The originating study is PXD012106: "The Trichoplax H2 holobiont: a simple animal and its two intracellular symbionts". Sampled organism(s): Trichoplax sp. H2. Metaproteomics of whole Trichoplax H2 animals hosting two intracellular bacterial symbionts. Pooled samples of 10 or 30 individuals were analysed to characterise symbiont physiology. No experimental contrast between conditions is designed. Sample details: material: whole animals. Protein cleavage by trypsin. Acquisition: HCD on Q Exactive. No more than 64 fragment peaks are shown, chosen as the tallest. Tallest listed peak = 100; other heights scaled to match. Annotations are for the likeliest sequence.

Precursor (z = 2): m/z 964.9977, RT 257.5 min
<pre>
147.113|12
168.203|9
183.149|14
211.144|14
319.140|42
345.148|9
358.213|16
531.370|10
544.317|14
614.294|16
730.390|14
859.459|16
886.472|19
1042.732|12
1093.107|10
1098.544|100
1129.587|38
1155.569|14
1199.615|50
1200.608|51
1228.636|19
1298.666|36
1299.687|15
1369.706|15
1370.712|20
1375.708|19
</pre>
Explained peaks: b3 319.140; y5 544.317; b6-NH3 614.294; b7 730.390; y9 886.472; y11 1098.544; b12 1199.615; b12 M+1 1200.608; y13 1298.666; y14 1369.706; y14 M+1 1370.712
Putative IDs:
1. GNFIQAVTPDGVADQAGLR | fairly confident
Formula: C83H133N25O28
Neutral mass: 1927.981 Da
Stretches of unproven order: G1-F3, I4-Q5, P9-D10, G11-V12, A13-D14, Q15-R19